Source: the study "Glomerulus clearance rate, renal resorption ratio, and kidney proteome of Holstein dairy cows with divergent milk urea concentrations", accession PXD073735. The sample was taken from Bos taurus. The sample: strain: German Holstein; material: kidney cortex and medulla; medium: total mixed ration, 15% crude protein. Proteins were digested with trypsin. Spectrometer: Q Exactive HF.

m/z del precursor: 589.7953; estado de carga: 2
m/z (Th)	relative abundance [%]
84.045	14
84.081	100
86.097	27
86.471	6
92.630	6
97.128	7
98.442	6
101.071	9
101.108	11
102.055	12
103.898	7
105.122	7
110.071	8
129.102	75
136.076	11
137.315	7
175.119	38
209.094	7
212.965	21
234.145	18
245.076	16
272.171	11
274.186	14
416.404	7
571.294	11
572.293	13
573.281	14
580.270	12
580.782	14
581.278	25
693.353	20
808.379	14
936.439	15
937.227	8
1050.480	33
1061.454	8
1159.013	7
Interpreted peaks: 175.119 y1 +R; 580.270 y4 +EFE; 693.353 y5 +L; 808.379 y6 +D; 936.439 y7 +Q; 1050.480 y8 +N; 101.108 a1; 580.782 precursor-H2O++; 581.278 precursor-NH3++; 84.045 imm. E-H2O; 84.081 imm. K-NH3; 86.097 imm. L/I; 101.071 imm. Q; 102.055 imm. E
What it could be:
1. KNQDLEFER (99%)
Formula: C50H79N15O18
Explained intensity: 54%
Bonds covered: 6 of 8
Observed mass: 1177.576 Da
Order not fixed by the main ion series: E6-E8